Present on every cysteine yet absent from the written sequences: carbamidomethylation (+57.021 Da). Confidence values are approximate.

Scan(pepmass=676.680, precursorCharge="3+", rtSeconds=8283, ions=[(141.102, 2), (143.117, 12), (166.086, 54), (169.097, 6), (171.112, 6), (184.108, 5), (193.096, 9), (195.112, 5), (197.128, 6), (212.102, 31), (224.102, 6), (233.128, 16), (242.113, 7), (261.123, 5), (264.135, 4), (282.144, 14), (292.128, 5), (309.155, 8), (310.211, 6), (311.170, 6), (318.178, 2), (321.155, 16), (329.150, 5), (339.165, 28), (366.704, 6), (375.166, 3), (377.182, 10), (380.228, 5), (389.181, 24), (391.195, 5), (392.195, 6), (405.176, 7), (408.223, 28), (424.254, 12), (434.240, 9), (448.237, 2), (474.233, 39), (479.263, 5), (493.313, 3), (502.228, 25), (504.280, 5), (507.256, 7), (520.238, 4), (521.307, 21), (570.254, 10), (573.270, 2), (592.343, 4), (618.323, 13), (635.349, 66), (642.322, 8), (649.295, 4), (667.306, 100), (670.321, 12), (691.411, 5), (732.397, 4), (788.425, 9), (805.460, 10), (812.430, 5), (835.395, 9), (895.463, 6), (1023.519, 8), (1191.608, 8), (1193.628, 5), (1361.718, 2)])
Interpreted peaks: 143.117 -> a2, 166.086 -> y1, 171.112 -> b2, 224.102 -> PSG-H2O internal, 242.113 -> PSG internal, 264.135 -> PPS-H2O internal, 282.144 -> PPS internal, 309.155 -> PNP internal, 310.211 -> PVI internal, 311.170 -> VPN internal, 329.150 -> y2, 339.165 -> PPSG internal, 375.166 -> NPY internal, 389.181 -> PYQ internal, 405.176 -> PSGY internal, 408.223 -> VPNP internal, 424.254 -> NPVI internal, 479.263 -> b5, 502.228 -> PPSGY internal, 507.256 -> PAPPSG internal, 521.307 -> PNPVI internal, 570.254 -> y5, 635.349 -> PNPVIN internal, 649.295 -> y6-H2O, 667.306 -> y6, 691.411 -> b7, 788.425 -> b8-NH3, 805.460 -> b8, 835.395 -> y8, 1193.628 -> b11, 1361.718 -> b13
Candidates, best first:
1) AVPNPVINPYQPAPPSGYF - 0.98
Modified residues: none | Monoisotopic mass: 2027.0153 Da | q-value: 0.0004 | Protein: Polyadenylate-binding protein 1 (Pabpc1, P29341) | Position in protein: 391-409 | Species: Mus musculus | Cleavage: one end was not made by the enzyme | Residues the ladder does not order: A1-V2, P3-P5, V6-I7, P9-Q11, P12-A13, P15-G17

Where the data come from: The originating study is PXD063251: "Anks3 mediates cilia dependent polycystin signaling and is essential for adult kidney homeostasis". The sample under study is from Mus musculus. Recorded for this sample: strain: Pkd1 flox/flox; Pax8rtTA; TetOCre; material: primary kidney cell culture; extract: anti-Anks3 immunoprecipitate, 75 kDa gel band. Peptides were produced with trypsin as the protease. Instrument used: Q Exactive Plus.